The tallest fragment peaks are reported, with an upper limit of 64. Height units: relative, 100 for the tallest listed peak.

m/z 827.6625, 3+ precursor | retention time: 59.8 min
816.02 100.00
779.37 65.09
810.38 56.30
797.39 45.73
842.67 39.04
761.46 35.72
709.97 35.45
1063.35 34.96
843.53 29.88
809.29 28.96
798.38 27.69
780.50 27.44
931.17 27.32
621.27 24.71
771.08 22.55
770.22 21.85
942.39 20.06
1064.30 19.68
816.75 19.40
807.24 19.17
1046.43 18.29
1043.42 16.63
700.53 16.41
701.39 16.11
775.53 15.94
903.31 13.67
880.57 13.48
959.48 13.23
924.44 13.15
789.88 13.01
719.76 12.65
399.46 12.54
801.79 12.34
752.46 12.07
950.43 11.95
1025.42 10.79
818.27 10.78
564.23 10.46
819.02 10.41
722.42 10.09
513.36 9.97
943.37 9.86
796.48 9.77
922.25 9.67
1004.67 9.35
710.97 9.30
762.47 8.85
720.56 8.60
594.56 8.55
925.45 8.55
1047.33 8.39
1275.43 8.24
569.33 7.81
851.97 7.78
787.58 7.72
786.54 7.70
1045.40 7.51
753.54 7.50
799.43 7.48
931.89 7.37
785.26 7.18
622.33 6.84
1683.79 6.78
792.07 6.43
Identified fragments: y4 at 564.23; y5 at 621.27; y6 at 722.42; y7 at 779.37; y8 at 942.39; y9 at 1043.42; y12^2 at 709.97; y13^2 at 789.88; b8 at 903.31; b9 at 1063.35; b11 at 1275.43; b12^2 at 719.76; b14^2 at 851.97; b15^2 at 880.57; b16^2 at 931.17; y8-H2O at 924.44; y9-H2O at 1025.42; b9-H2O at 1045.40; b13-H2O^2 at 761.46; b14-H2O^2 at 842.67; b17-H2O^2 at 950.43; b17^2 or y16-H2O^2 at 959.48; b18^2 or b9-NH3 at 1046.43; y5 13C at 622.33; y7 13C at 780.50; y8-H2O 13C at 925.45; y8 13C at 943.37; b9 13C at 1064.30
Candidates, best first:
1. QGSLC(cam)NQDC(cam)PDYTYGTGC(pam)NEK [35%]
Precursor neutral mass: 2479.966 Da

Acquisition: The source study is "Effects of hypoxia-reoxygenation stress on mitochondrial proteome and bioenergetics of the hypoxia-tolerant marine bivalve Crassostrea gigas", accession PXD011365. Sample source (organism): Magallana gigas. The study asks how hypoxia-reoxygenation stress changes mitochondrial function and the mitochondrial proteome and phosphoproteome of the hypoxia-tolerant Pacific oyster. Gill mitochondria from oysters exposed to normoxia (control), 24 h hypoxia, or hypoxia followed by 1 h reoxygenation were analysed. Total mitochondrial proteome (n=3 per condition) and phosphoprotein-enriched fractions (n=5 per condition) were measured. Protein cleavage by trypsin. Fragmentation | CID. MS2 resolution: low (0.5 m/z tolerance).